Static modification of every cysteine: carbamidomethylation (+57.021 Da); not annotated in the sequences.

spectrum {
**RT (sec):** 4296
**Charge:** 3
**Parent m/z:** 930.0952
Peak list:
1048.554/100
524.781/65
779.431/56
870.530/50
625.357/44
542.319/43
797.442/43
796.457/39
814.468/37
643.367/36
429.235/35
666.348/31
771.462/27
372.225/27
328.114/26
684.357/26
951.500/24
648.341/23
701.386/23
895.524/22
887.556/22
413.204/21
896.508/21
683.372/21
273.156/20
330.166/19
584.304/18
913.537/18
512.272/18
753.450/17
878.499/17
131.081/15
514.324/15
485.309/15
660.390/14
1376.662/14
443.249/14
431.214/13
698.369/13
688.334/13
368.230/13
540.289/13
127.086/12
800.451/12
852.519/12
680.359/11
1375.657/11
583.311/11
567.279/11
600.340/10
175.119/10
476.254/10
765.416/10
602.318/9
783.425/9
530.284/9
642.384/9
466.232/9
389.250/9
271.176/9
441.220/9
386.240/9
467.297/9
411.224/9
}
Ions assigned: 175.119 y1, 441.220 y3, 540.289 y4, 951.500 y8, 476.254 y8++, 1048.554 y9, 524.781 y9++, 1375.657 y12, 688.334 y12++, 131.081 a2, 1376.662 y12 M+1
Sequence: SASGDDNDAALEGPLPDDPPNTVVHER
Assignment confidence: 0.60
Precursor neutral mass: 2787.264 Da

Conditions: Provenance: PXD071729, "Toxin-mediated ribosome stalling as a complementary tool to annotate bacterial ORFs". Source species: Mycobacterium tuberculosis H37Rv. Proteins were digested with trypsin. Acquisition instrument: Orbitrap Eclipse.